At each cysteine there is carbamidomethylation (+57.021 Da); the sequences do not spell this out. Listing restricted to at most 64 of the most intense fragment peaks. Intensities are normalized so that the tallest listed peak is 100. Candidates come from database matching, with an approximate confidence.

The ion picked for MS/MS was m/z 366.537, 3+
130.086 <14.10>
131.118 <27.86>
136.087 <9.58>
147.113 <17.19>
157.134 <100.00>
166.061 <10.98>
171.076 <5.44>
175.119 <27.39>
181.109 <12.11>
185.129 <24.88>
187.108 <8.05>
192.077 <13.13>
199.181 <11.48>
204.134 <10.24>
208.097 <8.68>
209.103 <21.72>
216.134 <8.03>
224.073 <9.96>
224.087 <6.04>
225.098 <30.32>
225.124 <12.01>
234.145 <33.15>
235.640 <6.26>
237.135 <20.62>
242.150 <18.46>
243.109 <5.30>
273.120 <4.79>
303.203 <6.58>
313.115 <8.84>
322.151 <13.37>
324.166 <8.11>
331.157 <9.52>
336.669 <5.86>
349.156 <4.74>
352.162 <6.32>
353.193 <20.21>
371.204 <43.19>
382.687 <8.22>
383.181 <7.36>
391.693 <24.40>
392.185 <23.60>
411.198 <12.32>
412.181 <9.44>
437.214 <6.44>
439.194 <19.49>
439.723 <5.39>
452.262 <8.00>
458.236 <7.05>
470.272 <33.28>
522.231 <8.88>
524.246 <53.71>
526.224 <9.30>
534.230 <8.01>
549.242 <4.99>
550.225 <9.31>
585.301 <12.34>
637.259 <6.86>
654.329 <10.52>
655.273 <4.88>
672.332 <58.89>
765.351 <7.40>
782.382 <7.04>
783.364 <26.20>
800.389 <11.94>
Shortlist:
* ALLQSDVHSK | 99%
Modified residues: none
Matched intensity: 58%
Bonds covered: 8 of 9
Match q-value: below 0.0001
Protein match: SAL1 phosphatase (KK1_027965, A0A151S641)
Residues: 154-163
Species: Cajanus cajan
Precursor neutral mass: 1096.589 Da
Order not shown by the fragments: A1-L2
Interpreted peaks: 130.086 y1-NH3 | 147.113 y1 | 157.134 a2 | 185.129 b2 | 216.134 y2-H2O | 225.098 HS internal | 234.145 y2 | 235.640 y4^2 | 237.135 VH internal | 242.150 LQ internal | 324.166 VHS internal | 336.669 y6^2 | 352.162 DVH internal | 353.193 y3-H2O | 371.204 y3 | 391.693 y7-H2O^2 | 392.185 y7-NH3^2 | 439.194 SDVH internal | 452.262 y4-H2O | 470.272 y4 | 585.301 y5 | 672.332 y6 | 782.382 y7-H2O | 783.364 y7-NH3 | 800.389 y7

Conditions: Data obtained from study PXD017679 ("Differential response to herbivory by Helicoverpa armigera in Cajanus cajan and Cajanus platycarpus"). Species: Cajanus cajan. Enzyme: trypsin. What were the spectra measured on? Q Exactive HF.